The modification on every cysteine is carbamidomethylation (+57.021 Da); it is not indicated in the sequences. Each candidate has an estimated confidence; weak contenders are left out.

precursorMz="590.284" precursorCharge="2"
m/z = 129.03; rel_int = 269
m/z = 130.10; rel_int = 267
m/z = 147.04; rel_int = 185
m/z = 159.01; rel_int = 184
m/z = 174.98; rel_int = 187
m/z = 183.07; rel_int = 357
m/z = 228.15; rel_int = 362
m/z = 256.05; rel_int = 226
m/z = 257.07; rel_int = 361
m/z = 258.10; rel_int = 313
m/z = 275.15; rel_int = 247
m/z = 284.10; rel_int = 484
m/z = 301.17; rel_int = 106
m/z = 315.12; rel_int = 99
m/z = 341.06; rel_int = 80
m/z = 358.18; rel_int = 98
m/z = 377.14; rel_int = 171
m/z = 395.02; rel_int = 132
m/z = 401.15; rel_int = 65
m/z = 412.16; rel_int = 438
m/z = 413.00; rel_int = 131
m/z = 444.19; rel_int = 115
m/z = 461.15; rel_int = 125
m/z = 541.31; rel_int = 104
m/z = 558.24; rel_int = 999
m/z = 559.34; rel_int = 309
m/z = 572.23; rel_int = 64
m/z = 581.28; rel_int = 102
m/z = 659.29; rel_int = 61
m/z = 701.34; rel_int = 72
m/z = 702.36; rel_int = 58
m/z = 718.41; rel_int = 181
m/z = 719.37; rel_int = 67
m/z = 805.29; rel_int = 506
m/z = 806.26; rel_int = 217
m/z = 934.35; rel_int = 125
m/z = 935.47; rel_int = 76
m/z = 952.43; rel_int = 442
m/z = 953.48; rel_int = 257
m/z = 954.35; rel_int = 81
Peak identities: b2 at 129.03, y1 at 147.04, imm W at 159.01, b3 at 228.15, y2-H2O at 257.07, y2 at 275.15, b4-NH3 at 358.18, b5-H2O or y3-NH3 at 444.19, y3 at 461.15, y4-NH3 at 541.31, y4 at 558.24, y4 iso1 at 559.34, parent-H2O++ at 581.28, y5 at 718.41, y6 at 805.29, y6 iso1 at 806.26, y7-H2O at 934.35, y7 at 952.43, y7 iso1 at 953.48
Candidates:
* GAVFSCPWQK [near certain]
Mods: only the fixed ones
Chemical formula: C54H78N14O14S
Explained intensity: 59%
Bond coverage: 8 of 9
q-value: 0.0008
From protein: Integrin alpha V (itgav, Q3LTM3)
Protein positions: 80-89
Observed mass: 1178.553 Da
Order not fixed by the main ion series: G1-A2

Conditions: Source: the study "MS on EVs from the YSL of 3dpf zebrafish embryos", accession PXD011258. The origin of the sample is Danio rerio. The protein sample was treated with trypsin for digestion. Note that the data were acquired on LTQ Orbitrap with HCD fragmentation. Fragment m/z values are accurate only to about 0.5.